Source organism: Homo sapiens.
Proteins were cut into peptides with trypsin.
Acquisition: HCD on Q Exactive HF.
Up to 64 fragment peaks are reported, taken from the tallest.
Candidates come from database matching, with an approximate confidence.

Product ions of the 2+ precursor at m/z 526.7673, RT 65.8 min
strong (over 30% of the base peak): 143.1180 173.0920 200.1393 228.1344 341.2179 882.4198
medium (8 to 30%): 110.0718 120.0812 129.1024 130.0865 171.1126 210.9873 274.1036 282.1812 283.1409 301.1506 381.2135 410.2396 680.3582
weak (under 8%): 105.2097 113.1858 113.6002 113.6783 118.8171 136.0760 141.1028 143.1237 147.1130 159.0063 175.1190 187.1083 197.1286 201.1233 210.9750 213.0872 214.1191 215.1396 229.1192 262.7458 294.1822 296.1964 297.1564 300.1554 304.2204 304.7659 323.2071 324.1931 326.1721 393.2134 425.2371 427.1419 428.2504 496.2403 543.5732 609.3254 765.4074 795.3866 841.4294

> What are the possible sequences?
AVSDALDSFK (prob. 99%)

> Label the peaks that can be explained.
147.1130	y(1)
294.1822	y(2)
381.2135	y(3)
496.2403	y(4)
609.3254	y(5)
680.3582	y(6)
795.3866	y(7)
882.4198	y(8)
171.1126	b(2)
129.1024	y(1)-H2O
130.0865	y(1)-NH3
143.1180	a(2)
274.1036	int(SDA)
300.1554	int(DAL)
120.0812	immonium F